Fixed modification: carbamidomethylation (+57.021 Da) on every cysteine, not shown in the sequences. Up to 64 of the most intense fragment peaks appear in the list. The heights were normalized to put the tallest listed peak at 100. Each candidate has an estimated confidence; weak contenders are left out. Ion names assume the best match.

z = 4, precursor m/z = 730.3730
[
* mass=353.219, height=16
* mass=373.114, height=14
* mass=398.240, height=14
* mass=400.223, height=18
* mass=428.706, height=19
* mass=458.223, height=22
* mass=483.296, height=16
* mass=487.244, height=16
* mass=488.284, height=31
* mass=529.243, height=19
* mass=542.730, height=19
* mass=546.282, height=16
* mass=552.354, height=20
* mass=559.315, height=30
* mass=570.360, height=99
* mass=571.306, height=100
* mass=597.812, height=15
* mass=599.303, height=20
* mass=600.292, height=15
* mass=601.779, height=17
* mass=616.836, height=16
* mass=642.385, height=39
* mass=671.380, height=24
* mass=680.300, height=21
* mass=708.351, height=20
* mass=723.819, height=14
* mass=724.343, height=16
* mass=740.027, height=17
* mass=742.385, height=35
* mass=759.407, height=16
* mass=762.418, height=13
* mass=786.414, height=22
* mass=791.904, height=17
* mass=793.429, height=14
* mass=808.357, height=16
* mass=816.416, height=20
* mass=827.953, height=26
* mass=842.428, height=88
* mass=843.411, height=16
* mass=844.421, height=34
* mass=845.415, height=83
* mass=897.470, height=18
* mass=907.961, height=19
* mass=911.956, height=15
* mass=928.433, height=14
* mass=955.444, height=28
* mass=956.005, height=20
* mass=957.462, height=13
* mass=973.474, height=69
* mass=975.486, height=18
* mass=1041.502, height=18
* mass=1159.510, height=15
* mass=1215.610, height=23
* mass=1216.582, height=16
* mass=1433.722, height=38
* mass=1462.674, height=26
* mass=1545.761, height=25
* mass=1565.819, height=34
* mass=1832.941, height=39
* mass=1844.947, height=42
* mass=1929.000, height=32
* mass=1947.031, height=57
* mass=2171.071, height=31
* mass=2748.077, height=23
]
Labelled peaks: 570.360 (y(6)); 845.415 (y(8) +DC); 1433.722 (y(13)); 1832.941 (y(17)); 458.223 (b(4)); 571.306 (b(5) +I); 842.428 (b(8) +VN[Deamidated]G); 973.474 (b(9) +M); 487.244 (b(9) 2+); 1215.610 (b(11) +IE); 791.904 (b(15) 2+); 1844.947 (b(17) +VY); 529.243 (y(10)-NH3 2+); 708.351 (y(13)-H2O 2+); 907.961 (y(17)-H2O 2+); 955.444 (b(9)-H2O); 599.303 (b(11)-H2O 2+); 1565.819 (b(15)-NH3); 1929.000 (b(18)-NH3); 2171.071 (b(20)-H2O); 353.219 (internal-PLAA); 488.284 (internal-KPVY)
Best hit: KAEEIVN[Deamidated]GMIEAAKPVYTQDCPLAAAK, 85%
Calculated mass: 2917.4565 Da; Mass error: +2.2 ppm; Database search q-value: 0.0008; Taxon: Mus musculus; Measured neutral mass: 2917.463 Da; Residues whose order the peaks leave open: K1-E4, V6-G8, A12-K14, V16-Y17, T18-Q19, D20-C21, P22-K27

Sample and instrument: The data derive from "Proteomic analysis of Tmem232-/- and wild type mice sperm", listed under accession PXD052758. Sample: Mus musculus. Recorded for this sample: material: sperm from caudal epididymis; time: 8 weeks old; multiplexed genotypes: Tmem232 knockout and wild type. The digest was prepared with trypsin. Measurements were performed with timsTOF Pro as the instrument. These are deconvoluted peaks, so an ion of higher charge, the precursor included, can appear at its 1+ m/z.